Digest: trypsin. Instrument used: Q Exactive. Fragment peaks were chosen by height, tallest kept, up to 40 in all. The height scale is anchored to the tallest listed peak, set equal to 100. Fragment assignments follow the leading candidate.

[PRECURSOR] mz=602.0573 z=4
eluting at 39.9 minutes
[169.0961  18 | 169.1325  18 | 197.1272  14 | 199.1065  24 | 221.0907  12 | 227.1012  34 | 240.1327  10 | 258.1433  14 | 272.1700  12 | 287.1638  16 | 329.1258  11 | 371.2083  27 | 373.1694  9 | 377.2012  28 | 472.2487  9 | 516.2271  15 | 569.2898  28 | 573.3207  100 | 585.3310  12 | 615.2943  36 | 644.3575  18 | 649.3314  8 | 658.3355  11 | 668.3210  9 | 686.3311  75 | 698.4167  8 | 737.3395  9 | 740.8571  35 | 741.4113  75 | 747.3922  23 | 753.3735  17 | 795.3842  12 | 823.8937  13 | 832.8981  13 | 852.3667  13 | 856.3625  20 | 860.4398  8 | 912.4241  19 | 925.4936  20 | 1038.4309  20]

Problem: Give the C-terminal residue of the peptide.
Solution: K, lysine.

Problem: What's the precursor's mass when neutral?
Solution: The value is 2404.200 Da, the product of (m/z − 1.00728) and 4.

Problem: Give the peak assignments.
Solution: y3 (377.2012), y5 (573.3207), y5++ (287.1638), y6 (644.3575), y7 (741.4113), y7++ (371.2083), y9 (925.4936), y12++ (649.3314), y14++ (747.3922), y16++ (860.4398), b2 (258.1433), b4 (516.2271), b5 (615.2943), b6 (686.3311), b8 (912.4241), b13++ (740.8571), b15++ (832.8981), b2-H2O (240.1327), b6-H2O (668.3210), b15-H2O++ (823.8937), a6 (658.3355), internal-AP (169.0961), internal-PV-CO (169.1325), internal-PV (197.1272), internal-PE-CO (199.1065), internal-PE (227.1012), internal-KED (373.1694), internal-PVKED (569.2898)

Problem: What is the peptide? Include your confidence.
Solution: KEEEVAPEPVKEDPSPAPVTEK
Confidence: almost certain, 99%
Runners-up: nothing close